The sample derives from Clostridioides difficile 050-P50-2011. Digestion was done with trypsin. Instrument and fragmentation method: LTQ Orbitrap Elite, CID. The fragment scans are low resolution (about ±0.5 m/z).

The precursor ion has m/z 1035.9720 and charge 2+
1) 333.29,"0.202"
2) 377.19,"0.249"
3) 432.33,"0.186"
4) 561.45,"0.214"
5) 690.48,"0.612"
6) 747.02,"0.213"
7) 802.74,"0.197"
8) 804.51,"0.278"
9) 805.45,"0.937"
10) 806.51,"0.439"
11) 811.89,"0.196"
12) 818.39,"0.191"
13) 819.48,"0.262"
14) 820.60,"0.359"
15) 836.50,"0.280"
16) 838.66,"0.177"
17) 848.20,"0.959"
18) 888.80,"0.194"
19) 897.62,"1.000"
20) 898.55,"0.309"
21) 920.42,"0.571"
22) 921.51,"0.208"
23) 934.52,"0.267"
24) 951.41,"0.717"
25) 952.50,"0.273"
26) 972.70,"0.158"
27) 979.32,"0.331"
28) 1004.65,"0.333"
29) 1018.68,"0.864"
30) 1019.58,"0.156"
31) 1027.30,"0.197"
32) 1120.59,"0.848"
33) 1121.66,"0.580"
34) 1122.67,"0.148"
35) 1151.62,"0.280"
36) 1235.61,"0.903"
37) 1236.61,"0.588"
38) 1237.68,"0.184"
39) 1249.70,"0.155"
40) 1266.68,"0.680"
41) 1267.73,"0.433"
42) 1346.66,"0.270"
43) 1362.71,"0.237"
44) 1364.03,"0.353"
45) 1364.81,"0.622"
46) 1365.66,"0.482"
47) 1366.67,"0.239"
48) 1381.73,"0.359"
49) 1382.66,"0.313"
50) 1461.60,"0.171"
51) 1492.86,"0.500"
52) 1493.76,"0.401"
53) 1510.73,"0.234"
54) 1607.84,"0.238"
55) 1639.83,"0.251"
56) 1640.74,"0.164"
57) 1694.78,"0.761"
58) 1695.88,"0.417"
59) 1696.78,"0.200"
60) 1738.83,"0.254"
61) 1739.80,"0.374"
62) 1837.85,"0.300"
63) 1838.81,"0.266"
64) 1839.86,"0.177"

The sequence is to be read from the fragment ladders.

The precursor's neutral mass is 2069.929 Da, given m/z 1035.9720 and charge 2+.

Here is the y series, read from the C-terminus and starting from water plus a proton (19.018):
y 333.29: +314.27 = a gap that may be K/Q + W (this step gives no order)
y 432.33: +99.04 = V
y 561.45: +129.12 = E
y 690.48: +129.03 = E
y 805.45: +114.97 = D
y 920.42: +114.97 = D
y 1120.59: +200.17 = a gap that may be A + E, or C + P, or L/I + S, or T + V (this step gives no order)
y 1235.61: +115.02 = D
y 1364.81: +129.20 = E
y 1492.86: +128.05 = K/Q
y 1607.84: +114.98 = D
y 1694.78: +86.94 = S
From the end of the y ladder to the whole peptide (MH+): 376.16 = residues left unassigned

The b ions, taken from the N-terminus, build up from a proton (1.007):
b 377.19: +376.18 = residues left unassigned
b 836.50: +459.31 = residues left unassigned
b 951.41: +114.91 = D
b 1151.62: +200.21 = a gap that may be A + E, or C + P, or L/I + S, or T + V (this step gives no order)
b 1266.68: +115.06 = D
b 1381.73: +115.05 = D
b 1510.73: +129.00 = E
b 1639.83: +129.10 = E
b 1738.83: +99.00 = V
b 1837.85: +99.02 = V
From the last b ion to the whole peptide (MH+, less water): 215.08 = a gap that may be K/Q + S, or N + T (this step gives no order)

What the steps support is <gap 376.18>SD(K/Q)ED<gap 200.21>DDEEVV<gap 215.08>; they leave the rest open.

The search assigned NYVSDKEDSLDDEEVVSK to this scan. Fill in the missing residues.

Gap 376.18 -> NYV (376.175)
Gap 200.21 -> SL (200.116)
Gap 215.08 -> SK (215.127)
The peptide's calculated mass is 2069.928 Da.

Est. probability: 99%
Ion assignments:
  333.29 y3
  432.33 y4
  561.45 y5
  690.48 y6
  805.45 y7
  920.42 y8
  1120.59 y10
  1235.61 y11
  1364.81 y12
  1492.86 y13
  1607.84 y14
  804.51 y14 2+
  1694.78 y15
  848.20 y15 2+
  897.62 y16 2+
  979.32 y17 2+
  377.19 b3
  836.50 b7
  951.41 b8
  1151.62 b10
  1266.68 b11
  1381.73 b12
  1510.73 b13
  1639.83 b14
  820.60 b14 2+
  1738.83 b15
  1837.85 b16
  1346.66 y12-H2O
  818.39 b7-H2O
  819.48 b7-NH3
  934.52 b8-NH3
  1249.70 b11-NH3
  747.02 y13 2+ or b13-H2O 2+
  1027.30 p-H2O 2+
  806.51 y7 M+1
  921.51 y8 M+1
  952.50 b8 M+1
  1121.66 y10 M+1
  1236.61 y11 M+1
  1267.73 b11 M+1
  1365.66 y12 M+1
  1382.66 b12 M+1
  1493.76 y13 M+1
  1640.74 b14 M+1
  1695.88 y15 M+1
  1838.81 b16 M+1